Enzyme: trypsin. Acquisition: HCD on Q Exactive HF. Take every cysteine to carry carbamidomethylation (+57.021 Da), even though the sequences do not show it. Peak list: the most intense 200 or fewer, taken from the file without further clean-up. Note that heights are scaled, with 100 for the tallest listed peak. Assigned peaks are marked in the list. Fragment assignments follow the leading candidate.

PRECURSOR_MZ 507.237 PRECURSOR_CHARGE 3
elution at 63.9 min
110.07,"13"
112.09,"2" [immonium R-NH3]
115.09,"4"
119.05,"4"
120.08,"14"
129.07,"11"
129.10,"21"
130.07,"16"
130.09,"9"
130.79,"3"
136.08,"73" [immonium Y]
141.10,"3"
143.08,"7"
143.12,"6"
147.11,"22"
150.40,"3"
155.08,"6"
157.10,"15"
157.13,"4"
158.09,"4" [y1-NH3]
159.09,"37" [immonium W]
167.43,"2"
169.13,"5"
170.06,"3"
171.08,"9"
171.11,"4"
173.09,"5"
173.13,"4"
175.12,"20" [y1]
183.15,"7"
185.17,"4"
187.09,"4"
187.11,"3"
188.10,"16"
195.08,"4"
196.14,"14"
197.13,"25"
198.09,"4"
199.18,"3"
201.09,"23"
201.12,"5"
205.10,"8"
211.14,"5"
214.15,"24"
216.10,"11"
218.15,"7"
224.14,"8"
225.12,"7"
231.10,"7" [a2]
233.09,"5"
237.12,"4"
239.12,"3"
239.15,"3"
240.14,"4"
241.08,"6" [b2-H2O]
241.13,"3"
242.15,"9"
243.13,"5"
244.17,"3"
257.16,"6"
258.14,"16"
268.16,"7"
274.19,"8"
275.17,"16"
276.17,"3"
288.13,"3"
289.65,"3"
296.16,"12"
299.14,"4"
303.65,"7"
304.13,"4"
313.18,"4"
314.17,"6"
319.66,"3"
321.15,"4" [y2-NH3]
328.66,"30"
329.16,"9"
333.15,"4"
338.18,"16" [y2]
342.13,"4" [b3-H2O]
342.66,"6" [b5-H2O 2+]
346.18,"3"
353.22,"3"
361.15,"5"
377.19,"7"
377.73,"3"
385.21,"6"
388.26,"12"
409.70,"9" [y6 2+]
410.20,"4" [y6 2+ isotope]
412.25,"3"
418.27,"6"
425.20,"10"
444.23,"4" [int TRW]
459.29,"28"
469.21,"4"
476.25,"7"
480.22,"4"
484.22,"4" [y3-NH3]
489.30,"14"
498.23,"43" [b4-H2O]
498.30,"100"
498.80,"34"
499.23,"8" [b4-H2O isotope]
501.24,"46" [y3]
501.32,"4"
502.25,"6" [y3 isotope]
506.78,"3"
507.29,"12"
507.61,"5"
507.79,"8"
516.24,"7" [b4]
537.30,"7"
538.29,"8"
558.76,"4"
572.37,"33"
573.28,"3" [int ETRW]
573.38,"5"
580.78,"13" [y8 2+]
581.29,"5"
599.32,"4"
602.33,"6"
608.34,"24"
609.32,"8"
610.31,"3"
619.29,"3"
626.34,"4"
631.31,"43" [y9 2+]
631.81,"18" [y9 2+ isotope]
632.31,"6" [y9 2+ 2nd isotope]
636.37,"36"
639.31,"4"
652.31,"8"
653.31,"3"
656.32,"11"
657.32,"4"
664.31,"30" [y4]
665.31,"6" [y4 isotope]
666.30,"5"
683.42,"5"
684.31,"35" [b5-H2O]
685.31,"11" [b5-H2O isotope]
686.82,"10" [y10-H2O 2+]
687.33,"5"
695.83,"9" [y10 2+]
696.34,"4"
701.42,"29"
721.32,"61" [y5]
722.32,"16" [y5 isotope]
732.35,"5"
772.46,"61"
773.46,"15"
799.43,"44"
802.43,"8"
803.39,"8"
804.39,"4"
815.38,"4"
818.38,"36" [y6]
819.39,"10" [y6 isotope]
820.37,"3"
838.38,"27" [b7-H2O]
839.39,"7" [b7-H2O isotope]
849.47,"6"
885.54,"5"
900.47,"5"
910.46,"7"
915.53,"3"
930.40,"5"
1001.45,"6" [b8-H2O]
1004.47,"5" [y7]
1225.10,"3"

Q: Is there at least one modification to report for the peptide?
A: No modification to report.

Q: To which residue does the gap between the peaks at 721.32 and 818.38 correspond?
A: It works out to 97.06, which fits proline (P) (residue mass 97.05).

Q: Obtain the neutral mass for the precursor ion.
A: 1518.689 Da; that is (m/z − 1.00728) times 3.

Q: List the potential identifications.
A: EETRWPGYYYR (prob. 99%)

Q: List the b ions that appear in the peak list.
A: b4.

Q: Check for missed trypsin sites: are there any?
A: Yes, 1: after R4.

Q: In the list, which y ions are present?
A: y1, y2, y3, y4, y5, y6, y7, y8, y9 and y10.

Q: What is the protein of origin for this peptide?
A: Adenylyl-sulfate reductase subunit alpha (aprA, A0A9E4N5I0, Candidatus Thiodiazotropha), residues 571 to 581.